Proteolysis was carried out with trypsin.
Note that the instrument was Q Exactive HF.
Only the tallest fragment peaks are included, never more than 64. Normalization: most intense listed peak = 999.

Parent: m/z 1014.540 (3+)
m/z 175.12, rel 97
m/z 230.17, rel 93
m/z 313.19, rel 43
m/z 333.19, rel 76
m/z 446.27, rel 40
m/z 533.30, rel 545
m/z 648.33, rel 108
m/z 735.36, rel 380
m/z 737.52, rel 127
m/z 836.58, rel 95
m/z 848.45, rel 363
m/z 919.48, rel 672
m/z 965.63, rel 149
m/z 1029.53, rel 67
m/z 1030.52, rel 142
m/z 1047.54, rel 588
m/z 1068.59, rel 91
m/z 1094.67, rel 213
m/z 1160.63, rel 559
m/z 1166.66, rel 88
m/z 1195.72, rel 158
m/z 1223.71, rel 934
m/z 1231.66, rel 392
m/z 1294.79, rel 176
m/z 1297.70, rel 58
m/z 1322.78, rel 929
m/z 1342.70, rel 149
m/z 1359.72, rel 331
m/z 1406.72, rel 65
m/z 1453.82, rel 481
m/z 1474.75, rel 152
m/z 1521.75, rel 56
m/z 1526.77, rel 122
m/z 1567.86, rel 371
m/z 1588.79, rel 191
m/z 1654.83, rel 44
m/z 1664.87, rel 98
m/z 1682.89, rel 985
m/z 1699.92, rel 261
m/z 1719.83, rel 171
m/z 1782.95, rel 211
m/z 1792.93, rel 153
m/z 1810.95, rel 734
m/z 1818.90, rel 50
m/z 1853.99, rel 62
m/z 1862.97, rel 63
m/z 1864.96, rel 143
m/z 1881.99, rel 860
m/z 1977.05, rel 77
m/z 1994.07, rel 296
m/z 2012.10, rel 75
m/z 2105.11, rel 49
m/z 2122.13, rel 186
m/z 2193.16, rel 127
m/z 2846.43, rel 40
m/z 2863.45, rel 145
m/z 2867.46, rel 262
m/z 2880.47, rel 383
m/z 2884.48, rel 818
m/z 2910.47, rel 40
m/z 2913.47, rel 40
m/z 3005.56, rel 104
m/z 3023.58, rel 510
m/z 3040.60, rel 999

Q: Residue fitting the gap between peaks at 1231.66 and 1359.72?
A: Gap of 128.06 observed, consistent with residue mass 128.06 for glutamine (Q).

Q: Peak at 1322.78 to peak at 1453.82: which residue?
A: They sit 131.04 apart, and that matches methionine (M) (residue mass 131.04).

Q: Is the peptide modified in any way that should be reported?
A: Yes, it is modified: a TMTpro tag on the N-terminus and a TMTpro tag on K1.

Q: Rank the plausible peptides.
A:
- [TMTpro]-K[TMTpro]VEEEVMNDQALQALSDSLGTR, 0.99

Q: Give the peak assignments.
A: y(1) = 175.12, internal QAL = 313.19, y(3) = 333.19, y(4) = 446.27, y(5) = 533.30, y(6) = 648.33, y(7) = 735.36, b(1) = 737.52, b(2) = 836.58, y(8) = 848.45, y(9) = 919.48, b(3) = 965.63, y(10)-H2O = 1029.53, y(10)-NH3 = 1030.52, y(10) = 1047.54, b(4) = 1094.67, y(11) = 1160.63, a(5) = 1195.72, b(5) = 1223.71, y(12) = 1231.66, a(6) = 1294.79, b(6) = 1322.78, y(13)-NH3 = 1342.70, y(13) = 1359.72, b(7) = 1453.82, y(14) = 1474.75, b(8) = 1567.86, y(15) = 1588.79, b(9)-H2O = 1664.87, b(9) = 1682.89, y(16) = 1719.83, a(10) = 1782.95, b(10)-H2O = 1792.93, b(10) = 1810.95, y(17) = 1818.90, a(11) = 1853.99, b(11)-NH3 = 1864.96, b(11) = 1881.99, b(12)-H2O = 1977.05, b(13)-H2O = 2105.11

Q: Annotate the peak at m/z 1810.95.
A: It is b(10) at m/z 1810.95: the first 10 residues (KVEEEVMNDQ), charge 1+.

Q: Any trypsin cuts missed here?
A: No cut occurred after K1, so the count is 1.